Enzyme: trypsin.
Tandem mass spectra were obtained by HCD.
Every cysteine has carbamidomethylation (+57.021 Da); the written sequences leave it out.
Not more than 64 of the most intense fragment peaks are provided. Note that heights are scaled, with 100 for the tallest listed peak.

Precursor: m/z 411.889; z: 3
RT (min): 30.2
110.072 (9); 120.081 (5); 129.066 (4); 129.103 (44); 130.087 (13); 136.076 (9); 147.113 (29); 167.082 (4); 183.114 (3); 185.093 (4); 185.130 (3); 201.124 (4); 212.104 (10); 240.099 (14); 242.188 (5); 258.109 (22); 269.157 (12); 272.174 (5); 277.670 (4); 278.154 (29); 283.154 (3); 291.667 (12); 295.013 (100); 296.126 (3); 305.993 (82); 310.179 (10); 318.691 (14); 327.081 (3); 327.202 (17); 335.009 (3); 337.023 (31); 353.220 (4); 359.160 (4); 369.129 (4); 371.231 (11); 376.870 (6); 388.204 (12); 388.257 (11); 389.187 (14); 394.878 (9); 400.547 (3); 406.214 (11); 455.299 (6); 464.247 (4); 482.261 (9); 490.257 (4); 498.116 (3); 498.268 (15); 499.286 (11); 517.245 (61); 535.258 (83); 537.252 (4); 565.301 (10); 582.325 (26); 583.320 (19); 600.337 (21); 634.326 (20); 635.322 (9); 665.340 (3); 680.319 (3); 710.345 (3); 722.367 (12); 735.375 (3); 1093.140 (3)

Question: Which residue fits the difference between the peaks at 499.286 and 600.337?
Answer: With a residue mass of 101.048, threonine (T) matches the gap of 101.051.

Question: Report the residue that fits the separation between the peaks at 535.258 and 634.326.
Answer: Observed difference: 99.068. Matching residue: valine (V). Residue mass: 99.068.

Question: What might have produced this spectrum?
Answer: KLEQTVEQMK
Conf.: 0.99

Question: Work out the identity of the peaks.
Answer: [(535.258, "y4"), (517.245, "y4-H2O"), (129.103, "y1-H2O"), (278.154, "y2"), (147.113, "y1"), (582.325, "b5-H2O"), (258.109, "int(EQ)"), (600.337, "b5"), (634.326, "y5"), (389.187, "y3-NH3"), (240.099, "int(EQ-H2O)"), (130.087, "y1-NH3"), (291.667, "b5-H2O++"), (388.204, "y3-H2O"), (406.214, "y3"), (499.286, "b4"), (371.231, "b3"), (482.261, "b4-NH3"), (242.188, "b2"), (201.124, "int(TV)"), (359.160, "int(EQT)"), (353.220, "b3-H2O"), (183.114, "int(TV-H2O)"), (735.375, "y6")]